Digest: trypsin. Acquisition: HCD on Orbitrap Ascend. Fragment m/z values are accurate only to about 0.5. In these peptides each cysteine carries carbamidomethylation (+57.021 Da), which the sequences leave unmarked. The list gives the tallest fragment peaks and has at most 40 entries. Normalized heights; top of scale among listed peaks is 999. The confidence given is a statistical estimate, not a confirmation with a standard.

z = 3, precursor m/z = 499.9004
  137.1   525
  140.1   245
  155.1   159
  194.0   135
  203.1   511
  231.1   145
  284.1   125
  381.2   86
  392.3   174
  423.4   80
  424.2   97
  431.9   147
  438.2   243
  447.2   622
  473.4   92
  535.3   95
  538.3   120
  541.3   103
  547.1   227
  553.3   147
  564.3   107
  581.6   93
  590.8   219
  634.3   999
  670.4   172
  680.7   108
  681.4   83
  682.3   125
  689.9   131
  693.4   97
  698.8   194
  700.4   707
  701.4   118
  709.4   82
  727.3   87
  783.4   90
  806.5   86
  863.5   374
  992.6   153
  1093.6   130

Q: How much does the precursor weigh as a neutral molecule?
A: The value is 1496.679 Da, the product of (m/z − 1.00728) and 3.

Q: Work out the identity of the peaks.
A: 137.1 (y1-H2O), 155.1 (y1), 203.1 (a2), 231.1 (b2), 284.1 (y2), 423.4 (y7-H2O++ or y11+++), 538.3 (y9-H2O++), 541.3 (y4), 590.8 (y10++), 634.3 (y11++), 670.4 (y5), 689.9 (y12-H2O++), 698.8 (y12++), 806.5 (y6), 863.5 (y7), 992.6 (y8), 1093.6 (y9)

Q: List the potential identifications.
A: TESSTEGK[Label:13C(6)15N(2)]EQEEK[Label:13C(6)15N(2)] - secure

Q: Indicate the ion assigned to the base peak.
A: m/z 634.3 is due to y11++, that is, the last 11 residues (SSTEGKEQEEK), charge 2+.